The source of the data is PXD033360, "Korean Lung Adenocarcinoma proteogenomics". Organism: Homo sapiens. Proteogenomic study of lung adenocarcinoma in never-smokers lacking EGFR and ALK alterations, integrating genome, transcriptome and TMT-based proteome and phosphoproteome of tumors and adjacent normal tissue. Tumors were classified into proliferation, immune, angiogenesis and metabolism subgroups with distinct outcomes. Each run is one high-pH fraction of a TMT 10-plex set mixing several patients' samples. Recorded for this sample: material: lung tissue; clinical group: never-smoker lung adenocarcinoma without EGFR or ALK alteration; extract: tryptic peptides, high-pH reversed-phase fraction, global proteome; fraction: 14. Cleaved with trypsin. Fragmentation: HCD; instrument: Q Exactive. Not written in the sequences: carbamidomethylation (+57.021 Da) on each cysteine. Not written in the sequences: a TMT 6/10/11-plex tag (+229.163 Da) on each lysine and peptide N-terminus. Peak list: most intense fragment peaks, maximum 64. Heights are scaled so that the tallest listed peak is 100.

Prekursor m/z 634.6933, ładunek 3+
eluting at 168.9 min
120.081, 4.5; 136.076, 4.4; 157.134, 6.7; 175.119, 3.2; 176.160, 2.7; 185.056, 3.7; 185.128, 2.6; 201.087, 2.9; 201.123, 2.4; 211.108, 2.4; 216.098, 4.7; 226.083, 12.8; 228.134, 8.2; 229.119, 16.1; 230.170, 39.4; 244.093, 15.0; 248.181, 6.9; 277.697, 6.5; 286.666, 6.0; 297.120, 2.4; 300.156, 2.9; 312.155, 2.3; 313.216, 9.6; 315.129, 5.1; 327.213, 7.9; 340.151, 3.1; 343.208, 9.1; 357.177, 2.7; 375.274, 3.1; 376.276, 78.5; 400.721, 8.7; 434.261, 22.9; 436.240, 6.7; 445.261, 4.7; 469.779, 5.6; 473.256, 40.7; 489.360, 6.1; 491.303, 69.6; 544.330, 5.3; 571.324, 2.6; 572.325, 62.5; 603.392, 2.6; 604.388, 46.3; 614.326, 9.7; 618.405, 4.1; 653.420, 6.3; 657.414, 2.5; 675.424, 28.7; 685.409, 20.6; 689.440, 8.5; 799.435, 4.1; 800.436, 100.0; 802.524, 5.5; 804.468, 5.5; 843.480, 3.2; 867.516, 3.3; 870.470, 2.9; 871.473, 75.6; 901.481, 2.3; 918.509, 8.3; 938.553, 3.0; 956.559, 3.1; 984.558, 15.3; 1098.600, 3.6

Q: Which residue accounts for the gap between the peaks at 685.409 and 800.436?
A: The gap equals 115.027 and corresponds to aspartate (D), which has a residue mass of 115.027.

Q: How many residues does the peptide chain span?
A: It contains 13 residues.

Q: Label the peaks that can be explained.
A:
376.276 → y1 +K
491.303 → y2 +D
604.388 → y3 +I
675.424 → y4 +A
804.468 → y5 +E
918.509 → y6 +N
473.256 → b2 +NE
572.325 → b3 +V
685.409 → b4 +I
800.436 → b5 +D
871.473 → b6 +A
984.558 → b7 +L
1098.600 → b8 +N
657.414 → y4-H2O
901.481 → y6-NH3
445.261 → a2
544.330 → a3
843.480 → a6
956.559 → a7
157.134 → internal-AL-CO
185.128 → internal-AL
201.087 → internal-EA
201.123 → internal-EV-CO
211.108 → internal-EV-H2O
216.098 → internal-NE-CO
226.083 → internal-NE-H2O
228.134 → internal-LN
229.119 → internal-EV
244.093 → internal-NE
297.120 → internal-NEA-H2O
300.156 → internal-IDA
315.129 → internal-NEA
357.177 → internal-LNE
230.170 → tag ion

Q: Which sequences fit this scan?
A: NEVIDALNEAIDK - 99%

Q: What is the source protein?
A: DNA ligase 4 (LIG4, P49917), residues 412 to 424.

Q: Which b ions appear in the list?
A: b2, b3, b4, b5, b6, b7 and b8.

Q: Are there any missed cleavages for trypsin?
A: No site was missed.